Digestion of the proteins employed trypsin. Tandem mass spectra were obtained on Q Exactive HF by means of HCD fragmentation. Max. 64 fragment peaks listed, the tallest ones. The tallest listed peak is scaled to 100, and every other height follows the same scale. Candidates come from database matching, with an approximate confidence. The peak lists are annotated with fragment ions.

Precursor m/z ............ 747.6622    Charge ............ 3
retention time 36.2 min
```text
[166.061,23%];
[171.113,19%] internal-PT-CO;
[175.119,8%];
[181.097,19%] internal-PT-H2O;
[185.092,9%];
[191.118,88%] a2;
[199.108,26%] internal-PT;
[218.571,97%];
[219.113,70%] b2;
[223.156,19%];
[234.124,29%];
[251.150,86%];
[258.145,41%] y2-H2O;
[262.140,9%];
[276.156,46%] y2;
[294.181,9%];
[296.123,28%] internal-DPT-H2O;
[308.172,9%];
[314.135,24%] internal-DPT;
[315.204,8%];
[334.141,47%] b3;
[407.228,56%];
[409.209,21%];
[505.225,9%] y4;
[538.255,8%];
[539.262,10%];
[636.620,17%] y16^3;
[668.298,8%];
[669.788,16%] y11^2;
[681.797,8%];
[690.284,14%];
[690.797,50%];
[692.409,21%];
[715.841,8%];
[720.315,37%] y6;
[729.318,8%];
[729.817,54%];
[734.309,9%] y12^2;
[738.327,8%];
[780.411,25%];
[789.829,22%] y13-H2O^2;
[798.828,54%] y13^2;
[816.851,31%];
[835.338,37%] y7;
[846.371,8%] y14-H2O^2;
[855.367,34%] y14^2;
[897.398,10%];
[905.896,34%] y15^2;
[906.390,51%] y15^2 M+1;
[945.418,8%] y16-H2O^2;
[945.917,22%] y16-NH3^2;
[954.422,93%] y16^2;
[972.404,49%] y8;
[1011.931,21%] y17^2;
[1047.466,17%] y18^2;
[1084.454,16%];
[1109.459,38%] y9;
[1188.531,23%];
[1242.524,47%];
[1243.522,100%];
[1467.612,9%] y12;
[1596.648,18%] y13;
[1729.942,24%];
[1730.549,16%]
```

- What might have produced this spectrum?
  FADPTIEETQHHDSQNDEK
P(correct): 99%